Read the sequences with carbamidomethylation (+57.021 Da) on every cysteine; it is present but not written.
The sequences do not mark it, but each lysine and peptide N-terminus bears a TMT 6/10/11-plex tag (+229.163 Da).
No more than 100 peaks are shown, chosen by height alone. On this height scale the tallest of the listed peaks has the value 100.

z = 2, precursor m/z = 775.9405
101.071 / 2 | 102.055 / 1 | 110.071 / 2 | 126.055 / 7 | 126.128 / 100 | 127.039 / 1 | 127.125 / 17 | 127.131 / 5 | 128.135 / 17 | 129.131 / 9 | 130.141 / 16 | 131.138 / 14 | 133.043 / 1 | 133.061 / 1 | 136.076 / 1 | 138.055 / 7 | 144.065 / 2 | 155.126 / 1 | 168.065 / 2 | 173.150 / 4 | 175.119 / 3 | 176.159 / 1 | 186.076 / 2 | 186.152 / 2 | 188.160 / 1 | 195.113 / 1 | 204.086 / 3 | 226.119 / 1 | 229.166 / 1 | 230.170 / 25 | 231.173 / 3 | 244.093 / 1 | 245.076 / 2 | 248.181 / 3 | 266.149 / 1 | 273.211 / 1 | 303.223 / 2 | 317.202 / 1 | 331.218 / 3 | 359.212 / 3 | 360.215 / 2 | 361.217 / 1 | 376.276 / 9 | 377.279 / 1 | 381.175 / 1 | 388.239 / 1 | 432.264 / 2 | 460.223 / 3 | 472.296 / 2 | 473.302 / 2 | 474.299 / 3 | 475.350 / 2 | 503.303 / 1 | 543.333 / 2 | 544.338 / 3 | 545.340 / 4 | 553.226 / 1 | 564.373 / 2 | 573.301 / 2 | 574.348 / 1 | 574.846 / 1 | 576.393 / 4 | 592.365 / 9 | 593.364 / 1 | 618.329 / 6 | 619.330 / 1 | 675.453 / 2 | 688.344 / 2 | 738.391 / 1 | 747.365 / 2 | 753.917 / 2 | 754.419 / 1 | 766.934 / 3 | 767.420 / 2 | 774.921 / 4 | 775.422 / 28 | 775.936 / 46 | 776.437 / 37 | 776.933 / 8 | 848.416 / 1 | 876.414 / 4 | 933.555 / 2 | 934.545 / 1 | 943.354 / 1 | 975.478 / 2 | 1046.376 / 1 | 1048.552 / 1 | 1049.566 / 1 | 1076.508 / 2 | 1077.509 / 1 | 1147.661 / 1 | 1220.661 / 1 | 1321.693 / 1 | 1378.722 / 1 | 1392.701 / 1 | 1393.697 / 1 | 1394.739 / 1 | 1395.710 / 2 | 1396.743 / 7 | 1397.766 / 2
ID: TTADEEVTVK
Probability: 99%
Mods: only the fixed ones; Molecular formula: C61[13C]8H117N13[15N]2O24; Mass error: +3.8 ppm; Intensity explained: 68%; Protein: Prolactin-inducible protein homolog (PIP, F6V6R7); Protein positions: 46-55; Organism: Equus caballus; Observed mass: 1549.866 Da; Stretches of unproven order: none
Labelled peaks:
376.276 y1
475.350 y2
576.393 y3
675.453 y4
933.555 y6
1220.661 y9
331.218 b1
432.264 b2
503.303 b3
618.329 b4
747.365 b5
876.414 b6
975.478 b7
303.223 a1
848.416 a6
766.934 prec-H2O++
767.420 prec-NH3++
775.936 prec++
102.055 E immonium
230.170 whole tag
126.128 tag reporter
127.125 tag reporter
127.131 tag reporter
128.135 tag reporter
129.131 tag reporter
130.141 tag reporter
131.138 tag reporter
231.173 whole tag 13C
377.279 y1 13C
619.330 b4 13C
776.437 prec++ 13C
776.933 prec++ 13C2

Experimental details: Species sampled: Equus caballus. The study asks how the salivary proteome of horses changes with acute abdominal disease, to find possible biomarkers. Saliva from diseased horses and healthy horses was labelled with TMT 6-plex and run in multiplexed sets, each containing a pooled internal standard. Recorded for this sample: material: saliva; mixed conditions: acute abdominal disease and healthy horses with pooled internal standard. Digested with trypsin. The experiment used Q Exactive Plus as its mass spectrometer.